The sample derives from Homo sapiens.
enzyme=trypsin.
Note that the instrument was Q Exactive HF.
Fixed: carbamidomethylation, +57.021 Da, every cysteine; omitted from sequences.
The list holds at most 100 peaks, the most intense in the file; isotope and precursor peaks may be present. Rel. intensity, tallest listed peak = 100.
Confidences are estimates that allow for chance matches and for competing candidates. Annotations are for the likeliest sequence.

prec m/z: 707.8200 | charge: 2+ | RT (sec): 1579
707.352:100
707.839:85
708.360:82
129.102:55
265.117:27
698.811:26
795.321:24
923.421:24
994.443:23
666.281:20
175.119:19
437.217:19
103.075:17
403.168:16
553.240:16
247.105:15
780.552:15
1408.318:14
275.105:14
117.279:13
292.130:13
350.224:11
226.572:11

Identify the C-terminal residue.
That is arginine (R).

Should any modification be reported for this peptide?
None.

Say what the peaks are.
y1 +R	175.119
y3 +FD	437.217
y5 +ND	666.281
y6 +E	795.321
y7 +K	923.421
y8 +A	994.443
y9-NH3^2	553.240
b2-H2O	275.105
b3-H2O	403.168
a2	265.117
precursor-H2O^2	698.811
internal-YQ	292.130

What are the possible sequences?
#1 EYQAKENDFDR, 90%